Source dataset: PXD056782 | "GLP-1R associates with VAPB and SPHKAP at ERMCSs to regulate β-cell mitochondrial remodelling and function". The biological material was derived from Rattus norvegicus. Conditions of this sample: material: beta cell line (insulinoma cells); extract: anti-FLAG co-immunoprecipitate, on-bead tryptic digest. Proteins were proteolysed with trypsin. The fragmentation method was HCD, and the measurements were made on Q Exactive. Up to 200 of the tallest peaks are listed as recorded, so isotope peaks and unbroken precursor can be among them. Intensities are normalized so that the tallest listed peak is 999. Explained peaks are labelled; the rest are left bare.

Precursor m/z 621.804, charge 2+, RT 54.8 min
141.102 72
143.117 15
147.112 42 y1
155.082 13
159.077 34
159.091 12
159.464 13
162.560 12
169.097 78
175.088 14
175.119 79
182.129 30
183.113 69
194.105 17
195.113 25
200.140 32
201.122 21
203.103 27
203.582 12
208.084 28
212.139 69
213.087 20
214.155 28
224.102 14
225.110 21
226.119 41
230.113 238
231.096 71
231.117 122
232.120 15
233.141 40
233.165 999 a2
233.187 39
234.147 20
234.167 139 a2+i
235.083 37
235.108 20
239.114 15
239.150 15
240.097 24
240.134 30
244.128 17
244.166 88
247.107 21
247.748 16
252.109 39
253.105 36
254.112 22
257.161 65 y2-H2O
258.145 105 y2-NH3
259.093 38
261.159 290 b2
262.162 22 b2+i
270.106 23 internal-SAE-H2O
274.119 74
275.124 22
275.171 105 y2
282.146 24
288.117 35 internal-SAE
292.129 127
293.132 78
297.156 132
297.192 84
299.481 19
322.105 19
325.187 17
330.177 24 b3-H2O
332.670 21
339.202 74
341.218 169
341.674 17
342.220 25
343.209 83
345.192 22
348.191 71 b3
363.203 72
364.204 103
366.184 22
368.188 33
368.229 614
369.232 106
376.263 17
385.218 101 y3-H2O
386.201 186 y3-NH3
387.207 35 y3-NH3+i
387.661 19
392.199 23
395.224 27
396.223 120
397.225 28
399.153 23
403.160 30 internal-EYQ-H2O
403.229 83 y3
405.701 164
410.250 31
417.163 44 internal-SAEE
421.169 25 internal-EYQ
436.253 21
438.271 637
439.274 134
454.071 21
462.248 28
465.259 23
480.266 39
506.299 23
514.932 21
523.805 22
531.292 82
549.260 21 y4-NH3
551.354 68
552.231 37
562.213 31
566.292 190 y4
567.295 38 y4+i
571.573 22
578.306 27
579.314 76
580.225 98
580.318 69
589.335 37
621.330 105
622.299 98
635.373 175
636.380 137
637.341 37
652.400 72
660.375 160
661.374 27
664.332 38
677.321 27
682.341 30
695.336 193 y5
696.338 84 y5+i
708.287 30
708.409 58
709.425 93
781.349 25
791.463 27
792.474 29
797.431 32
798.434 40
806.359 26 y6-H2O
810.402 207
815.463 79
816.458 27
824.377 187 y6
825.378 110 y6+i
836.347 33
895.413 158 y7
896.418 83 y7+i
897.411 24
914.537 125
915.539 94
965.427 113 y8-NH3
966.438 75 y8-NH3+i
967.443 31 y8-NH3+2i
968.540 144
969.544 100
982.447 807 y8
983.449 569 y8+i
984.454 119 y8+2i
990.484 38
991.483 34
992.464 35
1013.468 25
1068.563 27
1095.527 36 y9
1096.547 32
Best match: FLSAEEYQQK
Certainty: confident
PTMs: none
Chemical formula: C56H83N13O19
Bond coverage: 9 of 9
Source protein: N-terminal kinase-like protein (Scyl1, Q5M9F8)
Position in protein: 340-349
Measured neutral mass: 1241.593 Da